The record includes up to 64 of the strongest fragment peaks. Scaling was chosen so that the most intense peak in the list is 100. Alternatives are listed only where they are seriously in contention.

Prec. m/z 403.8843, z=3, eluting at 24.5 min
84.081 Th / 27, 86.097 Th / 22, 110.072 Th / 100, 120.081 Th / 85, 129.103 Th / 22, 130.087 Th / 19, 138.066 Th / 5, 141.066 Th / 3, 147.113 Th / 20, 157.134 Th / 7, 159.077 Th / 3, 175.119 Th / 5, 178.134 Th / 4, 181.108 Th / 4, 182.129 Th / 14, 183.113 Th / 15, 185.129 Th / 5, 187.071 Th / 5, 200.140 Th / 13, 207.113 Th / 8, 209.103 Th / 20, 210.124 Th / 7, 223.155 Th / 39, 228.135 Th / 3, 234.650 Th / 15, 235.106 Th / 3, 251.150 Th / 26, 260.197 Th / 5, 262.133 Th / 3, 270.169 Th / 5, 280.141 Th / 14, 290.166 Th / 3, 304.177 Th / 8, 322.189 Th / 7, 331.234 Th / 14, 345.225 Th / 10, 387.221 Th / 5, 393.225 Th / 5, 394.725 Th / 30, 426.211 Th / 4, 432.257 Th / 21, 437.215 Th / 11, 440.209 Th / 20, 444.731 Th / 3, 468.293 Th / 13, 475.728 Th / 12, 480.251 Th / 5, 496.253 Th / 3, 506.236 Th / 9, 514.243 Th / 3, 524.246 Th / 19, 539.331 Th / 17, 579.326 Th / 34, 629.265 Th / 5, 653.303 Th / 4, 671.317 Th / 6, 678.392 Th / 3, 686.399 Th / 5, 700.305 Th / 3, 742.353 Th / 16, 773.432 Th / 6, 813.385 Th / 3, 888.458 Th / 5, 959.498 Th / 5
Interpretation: HIADSFAHALK
Confidence in the match: 99%
PTMs: none; Mass error: +0.7 ppm; Cleavages seen: 9 of 10; Organism: Photorhabdus laumondii; Precursor neutral mass: 1208.631 Da
Peaks accounted for: y1 = 147.113, y2 = 260.197, y3 = 331.234, y4 = 468.293, y4^2 = 234.650, y5 = 539.331, y5^2 = 270.169, y6 = 686.399, y7 = 773.432, y7^2 = 387.221, y8 = 888.458, y8^2 = 444.731, y9 = 959.498, y9^2 = 480.251, b2 = 251.150, b3 = 322.189, b4 = 437.215, b5 = 524.246, b6 = 671.317, b7 = 742.353, b8^2 = 440.209, b9^2 = 475.728, y1-H2O = 129.103, y1-NH3 = 130.087, b3-H2O = 304.177, b5-H2O = 506.236, b6-H2O = 653.303, a2 = 223.155, a5 = 496.253, int(IA-CO) = 157.134, int(AD-CO) = 159.077, int(AH-CO) = 181.108, int(IA) = 185.129, int(AD) = 187.071, int(SF-CO) = 207.113, int(AH) = 209.103, int(SF) = 235.106, int(AHA) = 280.141, int(AHAL) = 393.225, Imm-K-NH3 = 84.081, Imm-L/I = 86.097, Imm-H = 110.072, Imm-F = 120.081
Likely co-fragmented peptide: QVFSGIR [z=2] - y1 = 175.119, b2 = 228.135, y3 = 345.225, y4 = 432.257, y5 = 579.326, y6 = 678.392

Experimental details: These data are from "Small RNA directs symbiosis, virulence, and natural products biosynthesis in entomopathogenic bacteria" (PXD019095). The material is from Photorhabdus laumondii. The study examines how the Hfq-dependent small RNA ArcZ controls specialized metabolite production in entomopathogenic bacteria by base-pairing with the mRNA of the repressor HexA. Label-free proteomics of bacterial cell pellets was used alongside transcriptomics to describe the regulon. Proteolysis was carried out with trypsin. Instrument | Q Exactive.